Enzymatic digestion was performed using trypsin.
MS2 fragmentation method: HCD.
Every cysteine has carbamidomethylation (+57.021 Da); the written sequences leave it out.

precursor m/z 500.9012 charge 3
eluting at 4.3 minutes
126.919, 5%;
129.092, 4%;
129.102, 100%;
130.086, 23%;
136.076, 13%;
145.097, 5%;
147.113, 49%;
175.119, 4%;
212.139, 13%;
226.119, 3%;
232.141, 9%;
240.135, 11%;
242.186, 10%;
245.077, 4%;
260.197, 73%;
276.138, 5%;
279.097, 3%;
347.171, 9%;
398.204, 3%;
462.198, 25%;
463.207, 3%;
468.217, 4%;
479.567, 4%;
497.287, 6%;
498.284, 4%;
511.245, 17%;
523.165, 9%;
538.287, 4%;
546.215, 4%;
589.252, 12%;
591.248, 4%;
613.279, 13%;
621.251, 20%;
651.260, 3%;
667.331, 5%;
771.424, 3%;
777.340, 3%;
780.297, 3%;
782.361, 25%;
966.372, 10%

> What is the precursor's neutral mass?
1499.682 Da [(m/z − 1.00728) × 3].

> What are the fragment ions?
147.113,y1 +K
260.197,y2 +I
538.287,y4 +YD
667.331,y5 +E
782.361,y6 +D
613.279,y10²⁺
276.138,b2 +M(+15.99)K
347.171,b3 +A
462.198,b4 +D
591.248,b5 +E
621.251,b10²⁺
129.102,y1-H2O
130.086,y1-NH3
242.186,y2-H2O
511.245,y8-H2O²⁺
212.139,b2-CH4SO
398.204,b4-CH4SO
479.567,parent-CH4SO³⁺
245.077,internal DE
279.097,internal YD
523.165,internal DEYD
136.076,Imm-Y

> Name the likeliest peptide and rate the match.
M(+15.99)KADEKDEYDIK (confident)

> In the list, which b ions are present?
b2, b3, b4, b5 and b10.

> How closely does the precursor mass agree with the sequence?
Calculation gives m/z 500.9011, hence an error of +0.3 ppm.

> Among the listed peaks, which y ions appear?
y1, y2, y4, y5, y6 and y10.

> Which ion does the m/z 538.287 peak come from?
m/z 538.287 corresponds to y4, i.e. the last 4 residues (YDIK), charge 1+.